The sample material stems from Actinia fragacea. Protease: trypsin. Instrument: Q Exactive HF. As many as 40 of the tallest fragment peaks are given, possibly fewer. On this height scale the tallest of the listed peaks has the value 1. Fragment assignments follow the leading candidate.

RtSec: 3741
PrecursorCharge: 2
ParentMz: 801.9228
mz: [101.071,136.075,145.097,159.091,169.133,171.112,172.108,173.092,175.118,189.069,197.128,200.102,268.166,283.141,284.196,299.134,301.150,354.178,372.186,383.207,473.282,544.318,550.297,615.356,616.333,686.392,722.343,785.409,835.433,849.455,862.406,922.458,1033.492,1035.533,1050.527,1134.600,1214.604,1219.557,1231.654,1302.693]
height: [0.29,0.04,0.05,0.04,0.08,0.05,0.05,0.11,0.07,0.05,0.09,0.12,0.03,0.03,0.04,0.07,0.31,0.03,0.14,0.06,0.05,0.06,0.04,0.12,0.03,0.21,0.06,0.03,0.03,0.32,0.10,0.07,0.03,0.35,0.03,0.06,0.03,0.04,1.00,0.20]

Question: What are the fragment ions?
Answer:
175.118 y1 +R
473.282 y4 +ANL
544.318 y5 +A
615.356 y6 +A
686.392 y7 +A
849.455 y8 +Y
1035.533 y9 +W
1134.600 y10 +V
1231.654 y11 +P
616.333 y11^2
1302.693 y12 +A
173.092 b2 +TA
301.150 b3 +Q
372.186 b4 +A
283.141 b3-18
354.178 b4-18
550.297 b6-18
145.097 a2
169.133 internal PV-28
172.108 internal AQ-28
197.128 internal PV
200.102 internal AQ
268.166 internal APV
383.207 internal PVW
101.071 imm. Q
136.075 imm. Y
159.091 imm. W

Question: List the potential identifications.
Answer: TAQAPVWYAAAANLR - secure, 99%